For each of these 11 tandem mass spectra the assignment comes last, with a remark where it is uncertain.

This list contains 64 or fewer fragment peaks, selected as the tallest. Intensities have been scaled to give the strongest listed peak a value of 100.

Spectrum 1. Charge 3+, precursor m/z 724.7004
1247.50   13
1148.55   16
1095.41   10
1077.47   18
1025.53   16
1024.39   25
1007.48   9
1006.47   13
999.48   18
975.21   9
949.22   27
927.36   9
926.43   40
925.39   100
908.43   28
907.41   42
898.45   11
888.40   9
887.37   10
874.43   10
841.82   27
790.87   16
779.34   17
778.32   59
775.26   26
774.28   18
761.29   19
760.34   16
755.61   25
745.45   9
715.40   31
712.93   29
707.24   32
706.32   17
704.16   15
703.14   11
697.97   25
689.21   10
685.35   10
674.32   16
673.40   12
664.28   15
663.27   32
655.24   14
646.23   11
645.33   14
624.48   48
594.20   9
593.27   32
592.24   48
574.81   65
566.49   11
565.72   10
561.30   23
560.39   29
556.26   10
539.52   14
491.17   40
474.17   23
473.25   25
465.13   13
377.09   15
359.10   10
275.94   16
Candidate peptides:
#1 SYLTKEGGQIAVFDATNTTR | high
Formula: C94H150N26O33
Precursor mass error: -3.0 ppm
Share of listed intensity explained: 59%
Bonds covered: 11 of 19
Taxon: Mus musculus
Matched peaks: 359.10 y_3-H2O, 377.09 y_3, 465.13 b_4, 491.17 y_4, 565.72 b_11-H2O++, 574.81 b_11++, 592.24 y_5, 624.48 b_12++, 663.27 y_6, 664.28 y_6 13C, 697.97 b_13++, 755.61 b_14++, 760.34 y_7-H2O, 761.29 b_7-H2O or y_7-NH3, 778.32 y_7, 790.87 b_15++ or y_15++, 898.45 b_17++, 907.41 y_8-H2O, 908.43 y_8-H2O 13C, 925.39 y_8, 926.43 y_8 13C, 949.22 b_18++, 999.48 b_19++, 1006.47 y_9-H2O, 1007.48 y_9-H2O 13C, 1024.39 y_9, 1025.53 y_9 13C, 1077.47 b_10, 1095.41 y_10, 1148.55 b_11

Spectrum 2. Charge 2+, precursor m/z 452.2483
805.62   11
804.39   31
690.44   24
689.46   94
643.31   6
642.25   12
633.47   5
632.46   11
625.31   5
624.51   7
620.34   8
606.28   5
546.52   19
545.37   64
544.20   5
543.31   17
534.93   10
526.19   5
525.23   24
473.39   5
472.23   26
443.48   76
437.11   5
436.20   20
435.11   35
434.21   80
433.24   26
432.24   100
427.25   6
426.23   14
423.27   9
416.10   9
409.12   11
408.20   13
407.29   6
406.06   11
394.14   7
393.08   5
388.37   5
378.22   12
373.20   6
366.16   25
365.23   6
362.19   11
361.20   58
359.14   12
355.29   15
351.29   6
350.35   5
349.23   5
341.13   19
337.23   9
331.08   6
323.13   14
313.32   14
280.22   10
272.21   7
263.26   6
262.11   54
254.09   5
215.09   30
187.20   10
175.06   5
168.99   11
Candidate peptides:
#1 SSSVAPVTR | medium
#2 ASSLLAGER | very low
More than one sequence is compatible with the scan.
Matched peaks (first sequence): 262.11 b_3, 272.21 y_5++, 361.20 b_4, 362.19 b_4 13C, 365.23 y_7++, 432.24 b_5, 433.24 b_5 13C, 443.48 p-H2O++, 472.23 y_4, 473.39 y_4 13C, 543.31 y_5, 544.20 y_5 13C, 642.25 y_6, 643.31 y_6 13C

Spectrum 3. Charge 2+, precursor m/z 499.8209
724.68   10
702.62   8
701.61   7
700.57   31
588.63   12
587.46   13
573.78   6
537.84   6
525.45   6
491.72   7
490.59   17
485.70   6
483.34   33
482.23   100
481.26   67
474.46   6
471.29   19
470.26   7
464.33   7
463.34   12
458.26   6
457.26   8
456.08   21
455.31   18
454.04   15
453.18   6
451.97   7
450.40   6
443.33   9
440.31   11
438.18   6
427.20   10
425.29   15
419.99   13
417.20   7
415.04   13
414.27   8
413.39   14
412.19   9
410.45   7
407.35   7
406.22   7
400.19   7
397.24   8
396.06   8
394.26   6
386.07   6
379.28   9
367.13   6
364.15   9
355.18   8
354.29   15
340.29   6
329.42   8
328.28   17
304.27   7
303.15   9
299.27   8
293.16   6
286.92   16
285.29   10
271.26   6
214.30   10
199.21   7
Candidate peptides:
#1 GIKLLQAQK | high
Formula: C45H83N13O12
Precursor mass error: -1.2 ppm
Share of listed intensity explained: 15%
Bonds covered: 5 of 8
Taxon: Mus musculus
Matched peaks: 271.26 a_3, 299.27 b_3, 328.28 y_3-H2O, 415.04 y_7++, 474.46 y_4, 525.45 b_5, 587.46 y_5, 700.57 y_6, 701.61 y_6 13C, 724.68 b_7

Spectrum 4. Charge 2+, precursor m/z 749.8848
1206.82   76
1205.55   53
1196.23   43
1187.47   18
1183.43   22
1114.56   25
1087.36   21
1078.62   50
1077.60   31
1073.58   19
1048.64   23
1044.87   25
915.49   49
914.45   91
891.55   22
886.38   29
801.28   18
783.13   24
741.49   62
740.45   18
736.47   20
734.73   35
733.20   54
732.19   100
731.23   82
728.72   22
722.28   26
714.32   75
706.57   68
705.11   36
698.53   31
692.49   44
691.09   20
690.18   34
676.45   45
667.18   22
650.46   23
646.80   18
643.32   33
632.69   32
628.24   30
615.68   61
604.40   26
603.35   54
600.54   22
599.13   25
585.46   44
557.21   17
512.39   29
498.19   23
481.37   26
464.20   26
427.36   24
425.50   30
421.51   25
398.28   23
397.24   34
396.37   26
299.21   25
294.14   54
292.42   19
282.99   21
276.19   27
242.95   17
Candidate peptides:
#1 DANRQISEYKFK | high
Formula: C66H103N19O21
Precursor mass error: -1.7 ppm
Share of listed intensity explained: 26%
Bonds covered: 7 of 11
Taxon: Mus musculus
Matched peaks: 276.19 y_2-H2O, 282.99 b_3-H2O, 294.14 y_2, 557.21 a_5, 585.46 y_4, 603.35 b_10++, 692.49 y_11++, 714.32 y_5, 801.28 y_6, 914.45 y_7, 915.49 y_7 13C, 1077.60 b_9, 1205.55 b_10

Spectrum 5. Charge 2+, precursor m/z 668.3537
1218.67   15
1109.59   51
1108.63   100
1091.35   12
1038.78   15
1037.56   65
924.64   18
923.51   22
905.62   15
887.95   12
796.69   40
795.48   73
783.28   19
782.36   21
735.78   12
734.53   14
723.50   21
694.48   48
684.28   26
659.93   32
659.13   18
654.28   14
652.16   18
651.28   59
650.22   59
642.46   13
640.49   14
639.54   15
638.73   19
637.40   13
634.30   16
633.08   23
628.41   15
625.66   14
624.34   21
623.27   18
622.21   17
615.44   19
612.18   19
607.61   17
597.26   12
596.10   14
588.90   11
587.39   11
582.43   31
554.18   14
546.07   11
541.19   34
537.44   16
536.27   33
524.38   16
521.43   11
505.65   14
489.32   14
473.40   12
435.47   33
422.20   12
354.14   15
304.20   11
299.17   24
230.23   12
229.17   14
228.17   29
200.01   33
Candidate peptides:
#1 VQASPAAPDPVQR | fairly high
Formula: C57H94N18O19
Precursor mass error: -1.1 ppm
Share of listed intensity explained: 24%
Bonds covered: 3 of 12
Matched peaks: 228.17 b_2, 299.17 b_3, 536.27 b_6-H2O, 537.44 b_6-H2O 13C, 782.36 y_7, 1037.56 y_10, 1108.63 y_11, 1109.59 y_11 13C, 1218.67 y_12-H2O

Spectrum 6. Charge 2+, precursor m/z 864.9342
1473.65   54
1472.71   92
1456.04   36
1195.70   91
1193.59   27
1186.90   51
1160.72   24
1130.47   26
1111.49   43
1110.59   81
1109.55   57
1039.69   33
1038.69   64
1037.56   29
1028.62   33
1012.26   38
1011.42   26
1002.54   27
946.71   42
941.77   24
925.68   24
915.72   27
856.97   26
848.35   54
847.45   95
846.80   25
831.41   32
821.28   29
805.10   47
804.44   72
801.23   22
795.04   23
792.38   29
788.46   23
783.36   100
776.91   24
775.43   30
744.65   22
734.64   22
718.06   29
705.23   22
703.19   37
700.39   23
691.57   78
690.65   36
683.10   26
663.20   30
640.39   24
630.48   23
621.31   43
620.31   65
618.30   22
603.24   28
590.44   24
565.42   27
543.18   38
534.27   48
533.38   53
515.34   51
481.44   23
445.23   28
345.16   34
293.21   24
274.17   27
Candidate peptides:
#1 KQAGSASASHLASPSSSR | high
Formula: C69H117N25O27
Precursor mass error: -0.7 ppm
Share of listed intensity explained: 34%
Bonds covered: 11 of 17
Taxon: Mus musculus
Matched peaks: 533.38 y_5, 543.18 b_6, 603.24 y_6-NH3, 620.31 y_6, 630.48 b_7, 691.57 y_7, 734.64 b_16++, 788.46 b_9, 801.23 y_17++, 804.44 y_8, 925.68 b_10, 1011.42 y_10-NH3, 1028.62 y_10, 1038.69 b_11, 1039.69 b_11 13C, 1109.55 b_12, 1186.90 y_12, 1472.71 y_16, 1473.65 y_16 13C

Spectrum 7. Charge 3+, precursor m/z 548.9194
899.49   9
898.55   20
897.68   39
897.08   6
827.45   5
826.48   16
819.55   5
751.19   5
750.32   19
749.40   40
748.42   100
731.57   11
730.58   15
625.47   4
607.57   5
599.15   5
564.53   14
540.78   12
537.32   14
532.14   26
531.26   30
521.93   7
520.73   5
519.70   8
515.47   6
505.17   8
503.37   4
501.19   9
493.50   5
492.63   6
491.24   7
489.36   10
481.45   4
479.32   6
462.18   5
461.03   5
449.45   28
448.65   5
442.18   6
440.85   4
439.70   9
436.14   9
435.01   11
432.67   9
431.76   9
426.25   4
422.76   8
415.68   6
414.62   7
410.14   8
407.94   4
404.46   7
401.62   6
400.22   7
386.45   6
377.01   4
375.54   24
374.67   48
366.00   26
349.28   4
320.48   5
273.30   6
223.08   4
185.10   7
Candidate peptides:
#1 SGKESSSYAPSNSTSR | fairly high
Formula: C65H105N21O29
Precursor mass error: -1.4 ppm
Share of listed intensity explained: 44%
Bonds covered: 6 of 15
Taxon: Mus musculus
Matched peaks: 273.30 b_3, 374.67 y_7++, 449.45 b_9++, 489.36 b_5, 501.19 y_14+++, 564.53 y_5, 748.42 y_7, 749.40 y_7 13C, 819.55 y_8, 826.48 b_8, 827.45 b_8 13C, 897.68 b_9, 898.55 b_9 13C

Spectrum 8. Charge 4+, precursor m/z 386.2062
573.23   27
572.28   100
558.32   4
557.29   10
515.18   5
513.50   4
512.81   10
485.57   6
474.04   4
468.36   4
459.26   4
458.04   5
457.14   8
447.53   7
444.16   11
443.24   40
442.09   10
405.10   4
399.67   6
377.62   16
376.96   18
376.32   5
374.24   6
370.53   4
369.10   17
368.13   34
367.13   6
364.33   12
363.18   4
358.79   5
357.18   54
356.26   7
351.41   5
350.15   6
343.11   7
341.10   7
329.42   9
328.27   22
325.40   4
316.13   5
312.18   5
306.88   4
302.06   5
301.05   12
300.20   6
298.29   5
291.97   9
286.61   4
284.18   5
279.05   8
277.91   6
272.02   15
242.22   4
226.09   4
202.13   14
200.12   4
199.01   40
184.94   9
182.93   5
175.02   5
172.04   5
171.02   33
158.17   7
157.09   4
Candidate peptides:
#1 SNQNGKDLKPSTPR | fairly high
#2 AQAELEAQELQRR | very low
More than one sequence is compatible with the scan.
Formula: C63H108N22O23
Precursor mass error: -0.0 ppm
Share of listed intensity explained: 8%
Bonds covered: 4 of 13
Matched peaks (first sequence): 175.02 y_1, 184.94 b_2-NH3, 202.13 b_2, 272.02 y_2, 557.29 y_5, 558.32 y_5 13C

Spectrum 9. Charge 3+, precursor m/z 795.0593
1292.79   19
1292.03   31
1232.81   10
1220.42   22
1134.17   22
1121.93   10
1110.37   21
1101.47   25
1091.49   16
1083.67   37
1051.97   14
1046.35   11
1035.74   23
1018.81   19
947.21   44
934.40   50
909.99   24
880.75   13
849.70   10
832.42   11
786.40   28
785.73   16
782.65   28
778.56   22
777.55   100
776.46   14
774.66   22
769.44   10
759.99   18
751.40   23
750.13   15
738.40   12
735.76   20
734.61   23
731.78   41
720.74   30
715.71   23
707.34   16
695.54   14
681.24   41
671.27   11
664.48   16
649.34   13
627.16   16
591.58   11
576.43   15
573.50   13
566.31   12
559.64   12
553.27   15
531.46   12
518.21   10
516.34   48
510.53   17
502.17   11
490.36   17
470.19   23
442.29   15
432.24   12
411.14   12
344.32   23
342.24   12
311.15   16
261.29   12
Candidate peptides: unknown

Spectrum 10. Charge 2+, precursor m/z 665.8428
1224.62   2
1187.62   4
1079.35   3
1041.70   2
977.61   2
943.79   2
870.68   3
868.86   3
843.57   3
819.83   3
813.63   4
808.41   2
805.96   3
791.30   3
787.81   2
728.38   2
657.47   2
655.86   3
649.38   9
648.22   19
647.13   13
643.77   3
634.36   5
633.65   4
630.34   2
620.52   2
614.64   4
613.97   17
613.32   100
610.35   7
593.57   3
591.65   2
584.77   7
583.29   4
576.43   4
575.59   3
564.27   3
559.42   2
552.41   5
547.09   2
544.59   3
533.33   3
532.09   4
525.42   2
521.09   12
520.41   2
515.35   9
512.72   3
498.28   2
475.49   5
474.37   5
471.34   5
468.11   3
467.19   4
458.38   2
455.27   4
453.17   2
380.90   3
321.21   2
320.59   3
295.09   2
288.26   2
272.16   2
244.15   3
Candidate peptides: no reliable match

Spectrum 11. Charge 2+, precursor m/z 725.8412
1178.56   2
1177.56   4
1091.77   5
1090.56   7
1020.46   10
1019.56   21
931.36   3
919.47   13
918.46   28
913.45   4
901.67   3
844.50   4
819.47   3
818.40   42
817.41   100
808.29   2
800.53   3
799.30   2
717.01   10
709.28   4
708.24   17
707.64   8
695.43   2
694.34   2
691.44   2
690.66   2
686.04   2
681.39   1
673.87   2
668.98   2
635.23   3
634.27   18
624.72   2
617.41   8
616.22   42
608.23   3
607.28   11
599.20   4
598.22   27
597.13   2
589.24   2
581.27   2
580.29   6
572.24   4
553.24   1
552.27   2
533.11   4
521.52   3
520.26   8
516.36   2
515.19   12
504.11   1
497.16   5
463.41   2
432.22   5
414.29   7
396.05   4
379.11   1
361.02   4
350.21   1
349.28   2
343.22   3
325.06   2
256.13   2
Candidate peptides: no peptide assigned

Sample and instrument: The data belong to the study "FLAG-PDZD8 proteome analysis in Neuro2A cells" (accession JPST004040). The sample analysed here came from Mus musculus. The study identifies proteins that co-purify with PDZD8 in mouse Neuro2A neuroblastoma cells. FLAG-PDZD8 complexes were immunopurified from cells stably expressing FLAG-PDZD8 or a control vector, separated by SDS-PAGE, and analysed by shotgun proteomics. Peptides found in the control were subtracted from those in the FLAG-PDZD8 sample. Proteolysis: trypsin. For these measurements the instrument was LTQ Orbitrap. Fragment masses are of low resolution, good to about 0.5 m/z.